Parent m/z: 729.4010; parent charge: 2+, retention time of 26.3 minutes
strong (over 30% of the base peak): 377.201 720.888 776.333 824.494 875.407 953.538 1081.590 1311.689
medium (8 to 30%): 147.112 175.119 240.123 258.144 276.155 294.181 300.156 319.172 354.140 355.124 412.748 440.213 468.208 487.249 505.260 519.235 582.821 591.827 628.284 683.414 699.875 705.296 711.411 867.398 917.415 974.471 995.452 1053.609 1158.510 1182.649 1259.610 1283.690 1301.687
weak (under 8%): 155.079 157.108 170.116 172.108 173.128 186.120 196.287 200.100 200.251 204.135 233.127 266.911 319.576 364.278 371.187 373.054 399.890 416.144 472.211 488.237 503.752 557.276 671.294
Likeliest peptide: RPVASTVLEQTEK
Match confidence: 0.99
Modifications: none; Formula: C62H108N18O22; Precursor error: -0.8 ppm; Cleavages seen: 7 of 12; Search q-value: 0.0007; Neutral mass: 1456.787 Da
Peak labels:
- 147.112: y(1)
- 258.144: y(2)-H2O
- 276.155: y(2)
- 377.201: y(3)
- 412.748: b(8)++
- 487.249: y(4)-H2O
- 488.237: y(4)-NH3
- 505.260: y(4)
- 582.821: b(11)-H2O++
- 591.827: b(11)++
- 683.414: a(7)
- 711.411: b(7)
- 720.888: precursor-NH3++
- 824.494: b(8)
- 953.538: b(9)
- 1081.590: b(10)
- 1182.649: b(11)
- 1283.690: y(12)-H2O
- 1301.687: y(12)
- 1311.689: b(12)

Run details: Material from Arabidopsis thaliana was analysed. The sample: strain: PSB-D cell culture; material: cell suspension culture cells. Proteins were digested with trypsin. For these measurements the instrument was Q Exactive.